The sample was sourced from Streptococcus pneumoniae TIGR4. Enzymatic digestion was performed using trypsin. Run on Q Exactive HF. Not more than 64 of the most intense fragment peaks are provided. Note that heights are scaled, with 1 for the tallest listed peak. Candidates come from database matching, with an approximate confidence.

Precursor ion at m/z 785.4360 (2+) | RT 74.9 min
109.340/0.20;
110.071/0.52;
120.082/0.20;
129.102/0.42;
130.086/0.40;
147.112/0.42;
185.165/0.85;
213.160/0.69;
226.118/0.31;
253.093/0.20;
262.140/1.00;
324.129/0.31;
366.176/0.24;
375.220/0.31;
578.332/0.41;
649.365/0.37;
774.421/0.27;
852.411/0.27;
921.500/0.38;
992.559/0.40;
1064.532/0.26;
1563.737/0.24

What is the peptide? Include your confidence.
#1 IVLDHAFGQTILDK	0.99

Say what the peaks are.
- 110.071: H immonium
- 120.082: F immonium
- 129.102: y1-18
- 130.086: y1-17
- 147.112: y1
- 185.165: a2
- 213.160: b2
- 253.093: int DH
- 262.140: y2
- 324.129: int DHA
- 366.176: int LDH
- 375.220: y3
- 578.332: b5
- 649.365: b6
- 774.421: y7
- 921.500: y8
- 992.559: y9
- 1064.532: b10-18

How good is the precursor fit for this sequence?
The calculated m/z equals 785.4354; accordingly, the error equals +0.8 ppm.

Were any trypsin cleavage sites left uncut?
The peptide contains none.

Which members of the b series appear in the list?
b2, b5 and b6.

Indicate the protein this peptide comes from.
Iron-compound ABC transporter, iron compound-binding protein (SP_1032, A0A0H2UPT5), residues 40 to 53.